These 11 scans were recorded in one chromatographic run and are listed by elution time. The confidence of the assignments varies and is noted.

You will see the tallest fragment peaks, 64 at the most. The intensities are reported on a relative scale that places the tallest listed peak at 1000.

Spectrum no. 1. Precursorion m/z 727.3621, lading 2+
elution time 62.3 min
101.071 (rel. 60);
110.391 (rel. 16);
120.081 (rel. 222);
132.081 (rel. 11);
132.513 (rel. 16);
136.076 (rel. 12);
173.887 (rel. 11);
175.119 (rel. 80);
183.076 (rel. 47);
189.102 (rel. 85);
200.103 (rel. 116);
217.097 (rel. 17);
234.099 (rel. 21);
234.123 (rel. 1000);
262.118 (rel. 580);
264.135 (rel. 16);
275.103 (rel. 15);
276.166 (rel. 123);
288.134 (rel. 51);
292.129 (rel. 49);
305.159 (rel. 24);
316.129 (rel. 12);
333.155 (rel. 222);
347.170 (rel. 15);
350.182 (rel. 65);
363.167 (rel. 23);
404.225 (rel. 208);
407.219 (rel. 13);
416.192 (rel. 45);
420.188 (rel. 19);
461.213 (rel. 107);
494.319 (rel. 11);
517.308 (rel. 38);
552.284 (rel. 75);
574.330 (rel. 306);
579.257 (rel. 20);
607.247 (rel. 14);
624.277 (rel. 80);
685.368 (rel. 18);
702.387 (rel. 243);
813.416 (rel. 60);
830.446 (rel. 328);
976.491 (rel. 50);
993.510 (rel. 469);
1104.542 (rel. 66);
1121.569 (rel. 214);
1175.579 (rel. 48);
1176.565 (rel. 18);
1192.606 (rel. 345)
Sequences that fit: {"(+57.02)-GFAQYQQGIQTR": "65%"}
Peak identities:
a2+	234.123
b2+	262.118
y8+	993.510
y10+	1192.606
y7+	830.446
y5+	574.330
y6+	702.387
b3+	333.155
Imm-F	120.081
y9+	1121.569
y3+	404.225
y2+	276.166
int. AQ	200.103
b4+	461.213
b5+	624.277
y1+	175.119
y9-H2O++	552.284
y9-NH3+	1104.542
Imm-Q	101.071
y7-NH3+	813.416
y8-NH3+	976.491
int. QY	292.129
y10-NH3+	1175.579
y4+	517.308
a3+	305.159
int. AQY	363.167
int. QYQ	420.188
y6-NH3+	685.368
int. QY-CO	264.135
int. FAQ	347.170
b5-NH3+	607.247
Imm-Y	136.076

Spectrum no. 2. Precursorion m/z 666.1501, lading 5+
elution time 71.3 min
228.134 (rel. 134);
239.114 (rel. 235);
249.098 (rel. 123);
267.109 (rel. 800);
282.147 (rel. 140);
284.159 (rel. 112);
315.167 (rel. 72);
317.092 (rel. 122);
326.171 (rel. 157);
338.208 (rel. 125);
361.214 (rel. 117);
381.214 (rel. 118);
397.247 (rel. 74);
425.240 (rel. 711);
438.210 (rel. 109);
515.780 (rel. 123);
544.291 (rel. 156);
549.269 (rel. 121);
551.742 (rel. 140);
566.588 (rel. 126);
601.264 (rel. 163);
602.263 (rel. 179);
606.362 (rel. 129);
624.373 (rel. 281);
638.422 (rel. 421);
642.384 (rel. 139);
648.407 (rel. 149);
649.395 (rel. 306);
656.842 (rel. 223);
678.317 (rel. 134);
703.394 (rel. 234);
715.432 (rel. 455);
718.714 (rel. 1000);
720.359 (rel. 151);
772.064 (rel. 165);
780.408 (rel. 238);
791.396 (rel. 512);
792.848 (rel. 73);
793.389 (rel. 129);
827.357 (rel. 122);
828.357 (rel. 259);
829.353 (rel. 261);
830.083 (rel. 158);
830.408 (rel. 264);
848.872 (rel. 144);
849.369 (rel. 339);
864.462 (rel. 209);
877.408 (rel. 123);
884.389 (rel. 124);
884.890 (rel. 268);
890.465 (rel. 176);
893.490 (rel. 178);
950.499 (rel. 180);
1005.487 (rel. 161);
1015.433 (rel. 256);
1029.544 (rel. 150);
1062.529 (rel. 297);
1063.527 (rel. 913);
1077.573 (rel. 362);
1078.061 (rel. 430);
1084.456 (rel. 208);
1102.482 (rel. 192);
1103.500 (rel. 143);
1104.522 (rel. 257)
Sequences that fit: {"QLLLSSPVSSC(+57.02)PSELANHPEAQHKPGTVLTK isolated at M+1": "60%"}
Peak identities:
y20+++	718.714
y7+	715.432
y20++	1077.573
b6-H2O+	624.373
y13++	703.394
y16++	864.462
y21+++	772.064
y23+++	830.083
b6+	642.384
b3-NH3+	338.208
int. SPV	284.159

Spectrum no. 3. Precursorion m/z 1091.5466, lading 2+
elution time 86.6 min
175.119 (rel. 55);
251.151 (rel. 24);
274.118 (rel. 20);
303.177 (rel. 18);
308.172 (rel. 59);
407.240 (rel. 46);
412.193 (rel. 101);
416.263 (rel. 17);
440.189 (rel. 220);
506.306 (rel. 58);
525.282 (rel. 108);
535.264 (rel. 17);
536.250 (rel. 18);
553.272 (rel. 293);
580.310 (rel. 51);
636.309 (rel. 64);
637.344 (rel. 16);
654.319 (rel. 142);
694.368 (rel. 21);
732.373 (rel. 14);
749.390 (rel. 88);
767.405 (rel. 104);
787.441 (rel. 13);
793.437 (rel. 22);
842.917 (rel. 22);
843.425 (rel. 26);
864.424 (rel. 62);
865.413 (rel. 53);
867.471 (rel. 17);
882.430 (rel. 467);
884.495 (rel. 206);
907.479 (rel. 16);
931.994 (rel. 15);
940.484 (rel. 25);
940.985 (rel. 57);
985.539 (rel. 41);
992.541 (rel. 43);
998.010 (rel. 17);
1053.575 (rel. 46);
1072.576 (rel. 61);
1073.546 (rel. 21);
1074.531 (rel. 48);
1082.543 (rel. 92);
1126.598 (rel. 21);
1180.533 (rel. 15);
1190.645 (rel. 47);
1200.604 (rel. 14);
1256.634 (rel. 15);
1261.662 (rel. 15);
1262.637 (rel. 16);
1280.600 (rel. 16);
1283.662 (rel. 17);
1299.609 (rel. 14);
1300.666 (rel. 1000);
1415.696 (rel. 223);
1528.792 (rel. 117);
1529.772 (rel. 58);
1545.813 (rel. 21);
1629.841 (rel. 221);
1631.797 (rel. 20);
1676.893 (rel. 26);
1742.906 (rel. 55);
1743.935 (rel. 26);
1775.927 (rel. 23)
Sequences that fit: {"STNHLTLDPMSTPGNSLLQR": "75%"}
Peak identities:
y12+	1300.666
b8+	882.430
b5+	553.272
y13+	1415.696
y15+	1629.841
b4+	440.189
y8+	884.495
b6+	654.319
y14+	1528.792
a5+	525.282
b7+	767.405
a4+	412.193
p-H2O++	1082.543
b7-H2O+	749.390
b6-H2O+	636.309
b8-H2O+	864.424
y10+	1072.576
y16+	1742.906
y1+	175.119
b8-NH3+	865.413
y9+	985.539
y17++	940.484
int. HL	251.151
y2+	303.177
b5-NH3+	536.250
y3+	416.263
y8-NH3+	867.471
b5-H2O+	535.264
b12-H2O+	1280.600
b11-NH3+	1180.533
y7+	787.441

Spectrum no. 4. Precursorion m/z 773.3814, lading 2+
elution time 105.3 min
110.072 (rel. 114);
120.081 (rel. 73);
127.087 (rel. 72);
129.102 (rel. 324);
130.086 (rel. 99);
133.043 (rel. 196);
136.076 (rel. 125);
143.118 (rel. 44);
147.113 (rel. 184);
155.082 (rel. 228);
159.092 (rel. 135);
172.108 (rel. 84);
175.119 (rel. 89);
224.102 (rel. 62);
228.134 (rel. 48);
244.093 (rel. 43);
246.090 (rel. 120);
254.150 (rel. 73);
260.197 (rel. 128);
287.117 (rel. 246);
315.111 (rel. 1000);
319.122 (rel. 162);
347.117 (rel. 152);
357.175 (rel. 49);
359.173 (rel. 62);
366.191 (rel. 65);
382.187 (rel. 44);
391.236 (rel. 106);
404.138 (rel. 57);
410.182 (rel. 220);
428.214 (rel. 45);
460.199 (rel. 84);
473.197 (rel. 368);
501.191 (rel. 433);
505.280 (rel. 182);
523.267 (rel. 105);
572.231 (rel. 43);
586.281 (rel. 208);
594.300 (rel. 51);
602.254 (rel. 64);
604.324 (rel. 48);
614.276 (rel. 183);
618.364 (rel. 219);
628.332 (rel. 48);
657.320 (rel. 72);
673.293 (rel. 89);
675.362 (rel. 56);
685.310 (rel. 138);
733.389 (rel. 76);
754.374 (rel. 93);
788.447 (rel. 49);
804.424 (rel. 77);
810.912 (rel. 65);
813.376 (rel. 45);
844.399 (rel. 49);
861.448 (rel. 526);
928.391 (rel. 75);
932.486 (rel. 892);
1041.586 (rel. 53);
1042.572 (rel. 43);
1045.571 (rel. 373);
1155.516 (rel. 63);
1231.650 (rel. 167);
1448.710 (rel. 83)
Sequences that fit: {"PGC(+57.02)WIAGADINMLK": "99%"}
Monoisotopic mass: 1544.7480 Da
Bond coverage: 13 of 13
Peak identities:
b3+	315.111
y9+	932.486
y8+	861.448
b4+	501.191
y10+	1045.571
a4+	473.197
y1-H2O+	129.102
a3+	287.117
b2+	155.082
y5+	618.364
a5+	586.281
Imm-C(cam)	133.043
y1+	147.113
b5+	614.276
y4+	505.280
y11+	1231.650
int. C(+57.02)W-CO	319.122
int. C(+57.02)W	347.117
b6+	685.310
Imm-W	159.092
y2+	260.197
int. NM	246.090
y3+	391.236
y1-NH3+	130.086
int. C(+57.02)WI	460.199
y13+	1448.710
y7+	804.424
y6+	733.389
b9+	928.391
a6+	657.320
a2+	127.087
b11+	1155.516
int. INM	359.173
int. GC(+57.02)W	404.138
int. GADI	357.175
int. IN	228.134
b8+	813.376
int. GAD	244.093

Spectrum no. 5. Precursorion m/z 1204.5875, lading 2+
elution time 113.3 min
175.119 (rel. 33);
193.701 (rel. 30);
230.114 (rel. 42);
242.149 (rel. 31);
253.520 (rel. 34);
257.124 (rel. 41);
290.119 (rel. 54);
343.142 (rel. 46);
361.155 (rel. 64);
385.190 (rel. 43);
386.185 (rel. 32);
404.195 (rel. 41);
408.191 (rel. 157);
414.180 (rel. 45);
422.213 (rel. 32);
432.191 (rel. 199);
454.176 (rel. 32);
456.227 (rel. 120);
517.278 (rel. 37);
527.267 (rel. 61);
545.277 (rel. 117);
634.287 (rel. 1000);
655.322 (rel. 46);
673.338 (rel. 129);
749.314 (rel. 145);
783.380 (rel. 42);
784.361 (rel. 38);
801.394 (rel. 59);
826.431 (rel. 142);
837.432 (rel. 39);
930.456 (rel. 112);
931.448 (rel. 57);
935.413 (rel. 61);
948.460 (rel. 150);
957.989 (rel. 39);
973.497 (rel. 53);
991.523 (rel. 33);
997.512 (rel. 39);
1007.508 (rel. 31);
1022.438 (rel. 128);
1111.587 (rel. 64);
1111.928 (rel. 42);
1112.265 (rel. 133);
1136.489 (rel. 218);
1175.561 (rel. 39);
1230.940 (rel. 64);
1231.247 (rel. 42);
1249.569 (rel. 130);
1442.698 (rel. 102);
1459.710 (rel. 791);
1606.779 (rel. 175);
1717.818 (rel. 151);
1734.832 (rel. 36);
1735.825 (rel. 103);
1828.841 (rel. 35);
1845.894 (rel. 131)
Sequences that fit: {"AASMALQQFPILNSSVDPEC(+57.02)TK isolated at M+1": "99%"}
Monoisotopic mass: 2406.1559 Da
Bond coverage: 14 of 21
Peak identities:
y5+	634.287
y13+	1459.710
y10+	1136.489
b5+	432.191
y14+	1606.779
y3+	408.191
y15-NH3+	1717.818
b9+	948.460
y6+	749.314
y11+	1249.569
b7+	673.338
y9+	1022.438
b6+	545.277
b9-H2O+	930.456
y15+ isotope	1735.825
b4+	361.155
y8+	935.413
b6-H2O+	527.267
b8+	801.394
int. ASM	290.119
b7-H2O+	655.322
b4-H2O+	343.142
b5-H2O+	414.180
b3+	230.114
b8-H2O+	783.380
int. QQ	257.124
a5+	404.195
b8-NH3+	784.361
a6+	517.278
y15+	1734.832
int. LQ	242.149

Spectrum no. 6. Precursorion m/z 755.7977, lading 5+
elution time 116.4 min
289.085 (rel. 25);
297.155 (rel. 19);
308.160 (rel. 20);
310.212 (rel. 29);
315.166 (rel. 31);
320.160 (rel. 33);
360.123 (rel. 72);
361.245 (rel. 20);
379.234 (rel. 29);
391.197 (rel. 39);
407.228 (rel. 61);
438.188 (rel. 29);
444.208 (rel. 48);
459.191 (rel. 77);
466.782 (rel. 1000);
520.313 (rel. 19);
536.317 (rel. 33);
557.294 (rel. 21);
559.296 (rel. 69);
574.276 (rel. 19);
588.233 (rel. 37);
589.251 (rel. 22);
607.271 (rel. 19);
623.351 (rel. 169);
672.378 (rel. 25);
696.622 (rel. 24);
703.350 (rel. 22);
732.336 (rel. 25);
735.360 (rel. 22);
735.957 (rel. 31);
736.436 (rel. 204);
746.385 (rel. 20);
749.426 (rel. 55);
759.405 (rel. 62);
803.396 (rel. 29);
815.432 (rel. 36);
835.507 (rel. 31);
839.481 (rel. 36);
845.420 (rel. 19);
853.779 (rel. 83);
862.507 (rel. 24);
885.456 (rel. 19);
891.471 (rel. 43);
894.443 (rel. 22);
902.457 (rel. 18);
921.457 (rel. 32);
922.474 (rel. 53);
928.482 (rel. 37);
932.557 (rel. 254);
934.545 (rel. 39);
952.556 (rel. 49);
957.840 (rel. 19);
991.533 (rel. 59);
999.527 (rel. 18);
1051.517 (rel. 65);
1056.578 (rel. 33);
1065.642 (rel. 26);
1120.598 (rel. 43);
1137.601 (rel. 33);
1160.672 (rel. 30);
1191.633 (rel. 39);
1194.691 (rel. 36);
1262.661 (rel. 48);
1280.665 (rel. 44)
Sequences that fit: {"NLYSEPVVAQIDGLYLLVRPNTGIHYNAEKEEK isolated at M+2": "90%"}
Monoisotopic mass: 3771.9472 Da
Bond coverage: 10 of 32
Peak identities:
y22+++	853.779
y23+++	891.471
b3+	391.197
y21+++	815.432
y19++	1137.601
b7+	803.396
y25+++	957.840
b5+	607.271
y9++	574.276
y17++	999.527
b8+	902.457

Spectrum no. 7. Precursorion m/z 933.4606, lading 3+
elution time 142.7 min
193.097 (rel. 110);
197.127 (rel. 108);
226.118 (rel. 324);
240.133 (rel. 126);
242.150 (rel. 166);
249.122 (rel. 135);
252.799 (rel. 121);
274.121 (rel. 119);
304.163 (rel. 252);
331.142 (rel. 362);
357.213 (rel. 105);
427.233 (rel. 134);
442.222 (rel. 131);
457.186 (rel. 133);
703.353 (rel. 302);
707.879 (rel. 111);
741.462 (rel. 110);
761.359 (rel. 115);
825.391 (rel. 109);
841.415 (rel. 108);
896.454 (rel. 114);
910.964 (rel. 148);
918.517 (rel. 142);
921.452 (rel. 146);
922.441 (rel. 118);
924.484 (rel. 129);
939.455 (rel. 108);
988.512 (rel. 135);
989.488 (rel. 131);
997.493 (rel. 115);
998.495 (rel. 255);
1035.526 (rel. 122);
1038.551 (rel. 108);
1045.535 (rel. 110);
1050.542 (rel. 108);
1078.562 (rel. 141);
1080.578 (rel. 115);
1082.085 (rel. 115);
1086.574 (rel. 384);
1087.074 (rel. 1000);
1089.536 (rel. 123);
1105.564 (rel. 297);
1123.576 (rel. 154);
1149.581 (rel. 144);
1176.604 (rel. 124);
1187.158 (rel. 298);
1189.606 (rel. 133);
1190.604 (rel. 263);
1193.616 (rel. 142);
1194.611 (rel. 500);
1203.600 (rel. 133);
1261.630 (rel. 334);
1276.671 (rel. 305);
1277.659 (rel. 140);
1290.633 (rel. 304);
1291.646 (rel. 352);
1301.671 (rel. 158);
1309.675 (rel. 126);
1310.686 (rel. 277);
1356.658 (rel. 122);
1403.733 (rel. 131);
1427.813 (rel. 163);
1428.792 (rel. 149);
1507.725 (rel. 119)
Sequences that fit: no peptide assigned

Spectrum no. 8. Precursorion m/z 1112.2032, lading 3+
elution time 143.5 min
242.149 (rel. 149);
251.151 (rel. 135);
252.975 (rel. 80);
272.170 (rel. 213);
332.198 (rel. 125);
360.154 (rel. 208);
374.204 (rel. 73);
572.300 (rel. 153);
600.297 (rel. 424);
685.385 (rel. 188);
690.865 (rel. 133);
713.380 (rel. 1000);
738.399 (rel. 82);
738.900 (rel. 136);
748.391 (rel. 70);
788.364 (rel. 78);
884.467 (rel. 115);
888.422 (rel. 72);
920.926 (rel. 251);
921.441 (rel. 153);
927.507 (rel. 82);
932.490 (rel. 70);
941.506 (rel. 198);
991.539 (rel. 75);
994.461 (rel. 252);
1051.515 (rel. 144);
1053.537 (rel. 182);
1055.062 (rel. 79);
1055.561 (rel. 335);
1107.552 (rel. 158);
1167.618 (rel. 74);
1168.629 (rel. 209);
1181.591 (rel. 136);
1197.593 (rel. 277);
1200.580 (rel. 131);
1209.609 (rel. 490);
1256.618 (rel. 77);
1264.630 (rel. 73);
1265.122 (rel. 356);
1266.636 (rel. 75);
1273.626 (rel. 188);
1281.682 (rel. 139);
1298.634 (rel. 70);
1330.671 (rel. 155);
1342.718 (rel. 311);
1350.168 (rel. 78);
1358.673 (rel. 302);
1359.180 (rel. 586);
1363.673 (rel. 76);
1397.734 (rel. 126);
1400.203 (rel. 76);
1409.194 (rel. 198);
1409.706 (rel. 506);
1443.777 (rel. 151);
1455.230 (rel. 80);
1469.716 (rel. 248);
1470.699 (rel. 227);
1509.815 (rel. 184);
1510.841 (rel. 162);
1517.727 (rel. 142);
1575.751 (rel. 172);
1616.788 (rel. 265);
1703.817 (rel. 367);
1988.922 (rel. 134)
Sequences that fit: {"LADGC(+57.02)TGLQGFLIFHSFGGGTGSGFTSLLMER isolated at M+1": "90%"}
Monoisotopic mass: 3332.5958 Da
Bond coverage: 15 of 31
Peak identities:
y26++ isotope	1359.180
y27++ isotope	1409.706
y23++	1209.609
y17+	1703.817
y24-NH3++	1265.122
y26++	1358.673
y11+	1197.593
y16+	1616.788
y19++	994.461
y18++	920.926
y15+	1469.716
y27++	1409.194
y24++	1273.626
y9+	1053.537
y21++	1107.552
y29++	1517.727
y23-H2O++	1200.580
b8+	788.364
y26-NH3++	1350.168
y27-H2O++	1400.203
y24-H2O++	1264.630
y12+	1298.634
y6+	748.391

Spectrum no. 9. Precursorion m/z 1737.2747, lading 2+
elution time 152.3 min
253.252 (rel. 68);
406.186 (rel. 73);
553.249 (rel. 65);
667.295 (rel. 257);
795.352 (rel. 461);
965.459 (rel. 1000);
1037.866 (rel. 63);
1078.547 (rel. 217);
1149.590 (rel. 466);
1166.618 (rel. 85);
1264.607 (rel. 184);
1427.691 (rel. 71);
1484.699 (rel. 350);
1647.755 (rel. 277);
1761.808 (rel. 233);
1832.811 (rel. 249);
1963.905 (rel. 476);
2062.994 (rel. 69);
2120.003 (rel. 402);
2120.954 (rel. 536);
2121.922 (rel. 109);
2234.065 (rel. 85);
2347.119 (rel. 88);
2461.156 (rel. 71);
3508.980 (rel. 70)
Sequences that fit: {"VSAMC(+57.02)GMTSSDLLGVMANYGYDAIGIQNFC(+57.02)AR isolated at M+1": "98%"}
Monoisotopic mass: 3471.5390 Da
Bond coverage: 16 of 31
Peak identities:
y8+	965.459
y17+	1963.905
y10+	1149.590
y6+	795.352
y19+	2120.003
y13+	1484.699
y14+	1647.755
y5+	667.295
y16+	1832.811
y15+	1761.808
y9+	1078.547
y11+	1264.607
y3+	406.186
y12+	1427.691
y22+	2461.156
y4+	553.249

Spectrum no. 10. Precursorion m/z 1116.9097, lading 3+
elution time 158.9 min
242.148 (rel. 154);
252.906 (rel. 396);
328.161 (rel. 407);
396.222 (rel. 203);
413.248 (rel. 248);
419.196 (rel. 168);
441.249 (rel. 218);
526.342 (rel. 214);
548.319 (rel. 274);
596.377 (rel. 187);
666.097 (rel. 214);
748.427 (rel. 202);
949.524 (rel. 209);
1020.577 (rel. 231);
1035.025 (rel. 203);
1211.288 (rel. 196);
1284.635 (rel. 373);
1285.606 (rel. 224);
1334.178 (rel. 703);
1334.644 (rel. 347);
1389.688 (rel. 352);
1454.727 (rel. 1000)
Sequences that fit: no reliable match

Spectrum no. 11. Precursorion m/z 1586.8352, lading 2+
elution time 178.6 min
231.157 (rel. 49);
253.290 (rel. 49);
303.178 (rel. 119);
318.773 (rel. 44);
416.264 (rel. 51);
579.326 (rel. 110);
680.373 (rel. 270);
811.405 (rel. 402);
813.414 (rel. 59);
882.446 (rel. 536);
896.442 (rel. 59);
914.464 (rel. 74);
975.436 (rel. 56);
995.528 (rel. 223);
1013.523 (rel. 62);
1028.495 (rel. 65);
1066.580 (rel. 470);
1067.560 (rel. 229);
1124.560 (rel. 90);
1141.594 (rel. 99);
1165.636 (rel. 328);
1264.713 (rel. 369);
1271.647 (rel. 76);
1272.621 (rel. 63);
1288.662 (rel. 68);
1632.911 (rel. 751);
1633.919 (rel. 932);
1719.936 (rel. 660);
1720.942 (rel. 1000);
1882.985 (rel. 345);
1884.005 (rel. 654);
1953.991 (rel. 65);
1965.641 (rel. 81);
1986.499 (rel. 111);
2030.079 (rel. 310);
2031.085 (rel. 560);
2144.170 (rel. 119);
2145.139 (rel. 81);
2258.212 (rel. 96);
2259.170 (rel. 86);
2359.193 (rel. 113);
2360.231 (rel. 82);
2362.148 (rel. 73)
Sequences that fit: {"VLTAQDGQTNLFYSPASIVVALAMTYLGAR isolated at M+2": "99%"}
Monoisotopic mass: 3169.6482 Da
Bond coverage: 17 of 29
Peak identities:
y17+ isotope	1720.942
y16+ isotope	1633.919
y16+	1632.911
y17+	1719.936
y19+ isotope	2031.085
y8+	882.446
y10+	1066.580
y7+	811.405
y12+	1264.713
y18+	1882.985
y11+	1165.636
y19+	2030.079
y6+	680.373
y9+	995.528
y3+	303.178
y5+	579.326
b11+	1141.594
b11-NH3+	1124.560
b23+	2360.231
b12-NH3+	1271.647
b9+	914.464
b12+	1288.662
b10+	1028.495
b8+	813.414
b9-H2O+	896.442
y4+	416.264

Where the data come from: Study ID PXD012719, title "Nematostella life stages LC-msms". The sample was taken from Nematostella vectensis. Protease for the digest: trypsin. Acquired on Q Exactive with HCD.